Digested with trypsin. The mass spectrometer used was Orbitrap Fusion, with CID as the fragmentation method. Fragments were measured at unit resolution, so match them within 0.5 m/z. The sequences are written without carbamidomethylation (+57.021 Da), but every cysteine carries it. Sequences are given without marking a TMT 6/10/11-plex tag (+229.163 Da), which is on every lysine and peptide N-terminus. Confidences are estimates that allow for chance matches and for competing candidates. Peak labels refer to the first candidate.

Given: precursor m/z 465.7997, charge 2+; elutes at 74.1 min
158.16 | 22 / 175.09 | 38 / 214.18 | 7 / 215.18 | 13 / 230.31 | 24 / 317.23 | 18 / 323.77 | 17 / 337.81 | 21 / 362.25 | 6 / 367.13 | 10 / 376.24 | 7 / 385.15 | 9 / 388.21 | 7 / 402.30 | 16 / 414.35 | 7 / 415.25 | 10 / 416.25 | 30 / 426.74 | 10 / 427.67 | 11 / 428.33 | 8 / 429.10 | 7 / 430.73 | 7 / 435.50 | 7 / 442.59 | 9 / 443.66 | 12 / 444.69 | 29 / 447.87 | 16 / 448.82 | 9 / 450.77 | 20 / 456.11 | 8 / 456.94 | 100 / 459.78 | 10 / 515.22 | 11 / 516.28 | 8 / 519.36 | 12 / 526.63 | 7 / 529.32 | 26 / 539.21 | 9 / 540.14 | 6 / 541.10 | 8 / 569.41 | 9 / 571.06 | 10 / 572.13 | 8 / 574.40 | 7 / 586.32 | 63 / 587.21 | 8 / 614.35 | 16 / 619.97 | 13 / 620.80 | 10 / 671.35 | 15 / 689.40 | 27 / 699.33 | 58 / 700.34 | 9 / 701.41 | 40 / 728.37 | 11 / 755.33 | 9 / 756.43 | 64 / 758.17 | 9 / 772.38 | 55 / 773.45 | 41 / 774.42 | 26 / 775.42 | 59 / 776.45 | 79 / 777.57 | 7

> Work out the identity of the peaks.
175.09: y1 +R
402.30: y4 +GIG
515.22: y5 +L
614.35: y6 +V
317.23: b1 +S
416.25: b2 +V
529.32: b3 +L
586.32: b4 +G
699.33: b5 +I
756.43: b6 +G
214.18: y2-H2O
385.15: y4-NH3
388.21: a2
456.94: p-H2O^2+
587.21: b4 isotope
700.34: b5 isotope

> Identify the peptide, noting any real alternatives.
- SVLGIGR, 99%

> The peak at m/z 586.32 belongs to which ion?
At m/z 586.32 the ion is b4, which denotes the first 4 residues (SVLG), charge 1+.

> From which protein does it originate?
Narbonolide/10-deoxymethynolide synthase PikA1 (PAPYR_8948, A0ABQ8U9J5), residues 7748 to 7754.

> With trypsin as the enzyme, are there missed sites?
No, none.